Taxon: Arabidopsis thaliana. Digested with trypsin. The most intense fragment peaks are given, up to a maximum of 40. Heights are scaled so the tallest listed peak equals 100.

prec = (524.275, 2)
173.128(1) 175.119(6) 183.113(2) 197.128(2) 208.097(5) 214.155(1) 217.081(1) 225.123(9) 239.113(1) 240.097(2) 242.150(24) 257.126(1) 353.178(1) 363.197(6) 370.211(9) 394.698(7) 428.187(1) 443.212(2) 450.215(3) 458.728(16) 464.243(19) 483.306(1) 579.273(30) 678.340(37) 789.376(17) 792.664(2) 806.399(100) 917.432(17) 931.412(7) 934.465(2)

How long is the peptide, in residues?
Its length is 9 residues.

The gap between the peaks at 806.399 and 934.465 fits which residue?
The residue matching the gap of 128.066 is glutamine (Q), residue mass 128.059.

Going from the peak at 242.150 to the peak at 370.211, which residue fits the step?
The peaks are 128.061 apart, matching glutamine (Q) with residue mass 128.059.

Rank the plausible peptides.
1. LQQVDTSTR [very strong, 99%]

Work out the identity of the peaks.
- 175.119: y_1
- 214.155: a_2
- 217.081: internal DT
- 225.123: b_2-NH3
- 242.150: b_2
- 257.126: internal QQ
- 353.178: b_3-NH3
- 363.197: y_3
- 370.211: b_3
- 394.698: y_7-H2O++
- 458.728: y_8-H2O++
- 464.243: y_4
- 579.273: y_5
- 678.340: y_6
- 789.376: y_7-NH3
- 806.399: y_7
- 917.432: y_8-NH3
- 934.465: y_8

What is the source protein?
Keratin, type II cytoskeletal 1 (KRT1, P04264, Homo sapiens), residues 215 to 223.

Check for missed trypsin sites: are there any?
No, none.

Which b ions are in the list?
b2 and b3.